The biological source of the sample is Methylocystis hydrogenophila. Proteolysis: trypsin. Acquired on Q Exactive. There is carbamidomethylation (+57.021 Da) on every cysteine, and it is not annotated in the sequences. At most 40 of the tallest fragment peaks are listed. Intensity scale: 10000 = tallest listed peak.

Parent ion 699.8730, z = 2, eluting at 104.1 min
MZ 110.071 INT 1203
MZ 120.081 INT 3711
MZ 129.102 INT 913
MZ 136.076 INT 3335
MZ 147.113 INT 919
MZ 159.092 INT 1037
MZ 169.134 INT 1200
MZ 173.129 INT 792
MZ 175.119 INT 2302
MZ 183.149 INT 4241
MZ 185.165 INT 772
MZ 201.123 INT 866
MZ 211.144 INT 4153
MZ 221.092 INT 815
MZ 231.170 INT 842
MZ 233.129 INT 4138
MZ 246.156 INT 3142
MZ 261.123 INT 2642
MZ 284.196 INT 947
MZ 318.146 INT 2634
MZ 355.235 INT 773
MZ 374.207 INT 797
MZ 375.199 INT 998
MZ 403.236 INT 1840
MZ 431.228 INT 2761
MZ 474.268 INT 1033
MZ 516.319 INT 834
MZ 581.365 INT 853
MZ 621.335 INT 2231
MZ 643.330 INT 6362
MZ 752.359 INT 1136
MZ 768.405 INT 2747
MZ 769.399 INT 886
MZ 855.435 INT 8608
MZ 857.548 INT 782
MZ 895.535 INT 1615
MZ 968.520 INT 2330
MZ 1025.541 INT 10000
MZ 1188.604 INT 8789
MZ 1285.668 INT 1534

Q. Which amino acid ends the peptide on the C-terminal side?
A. Arginine [R].

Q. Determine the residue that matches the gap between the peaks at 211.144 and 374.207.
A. Gap: 163.063 | Match: tyrosine (Y) | Residue mass: 163.063

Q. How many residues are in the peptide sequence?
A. Residue count: 12.

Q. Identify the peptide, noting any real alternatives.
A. LPYGLSFFVEAR
Posterior probability: 0.99
Not ruled out: none in contention

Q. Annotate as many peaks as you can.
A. 175.119 y(1), 246.156 y(2), 375.199 y(3), 474.268 y(4), 621.335 y(5), 768.405 y(6), 855.435 y(7), 968.520 y(8), 1025.541 y(9), 1188.604 y(10), 1285.668 y(11), 643.330 y(11)++, 211.144 b(2), 374.207 b(3), 431.228 b(4), 183.149 a(2), 403.236 a(4), 173.129 internal LS-CO, 201.123 internal LS, 221.092 internal YG, 233.129 internal PY-CO, 261.123 internal PY, 318.146 internal PYG, 120.081 F immonium, 136.076 Y immonium

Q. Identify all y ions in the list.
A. y1, y2, y3, y4, y5, y6, y7, y8, y9, y10 and y11.

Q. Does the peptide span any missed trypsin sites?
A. There are none.

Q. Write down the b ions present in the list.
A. b2, b3 and b4.

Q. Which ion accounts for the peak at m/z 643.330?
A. The ion observed at m/z 643.330 is y(11)++. It represents the last 11 residues (PYGLSFFVEAR), charge 2+.